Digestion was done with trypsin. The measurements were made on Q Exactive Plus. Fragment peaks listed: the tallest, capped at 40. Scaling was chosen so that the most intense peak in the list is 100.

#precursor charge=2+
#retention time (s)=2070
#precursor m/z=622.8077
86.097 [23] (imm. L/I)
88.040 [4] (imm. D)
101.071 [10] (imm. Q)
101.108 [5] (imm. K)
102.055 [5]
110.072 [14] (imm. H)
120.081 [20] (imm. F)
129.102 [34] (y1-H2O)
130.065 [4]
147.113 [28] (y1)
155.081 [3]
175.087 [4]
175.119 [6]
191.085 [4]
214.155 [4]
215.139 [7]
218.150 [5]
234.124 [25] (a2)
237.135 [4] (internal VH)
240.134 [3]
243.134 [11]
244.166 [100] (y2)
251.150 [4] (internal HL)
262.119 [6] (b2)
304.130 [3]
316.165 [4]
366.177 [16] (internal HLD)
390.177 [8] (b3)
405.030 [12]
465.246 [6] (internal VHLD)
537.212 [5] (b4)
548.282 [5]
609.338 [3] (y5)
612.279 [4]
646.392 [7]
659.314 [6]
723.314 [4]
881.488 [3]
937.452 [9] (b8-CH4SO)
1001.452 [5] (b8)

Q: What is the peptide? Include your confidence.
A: NFQM[+15.9949]VHLDPK
Assignment confidence: firm

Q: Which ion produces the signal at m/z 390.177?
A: The peak at m/z 390.177 is assigned to b3, which represents the first 3 residues (NFQ), charge 1+.

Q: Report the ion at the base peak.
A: The peak at m/z 244.166 is assigned to y2, which represents the last 2 residues (PK), charge 1+.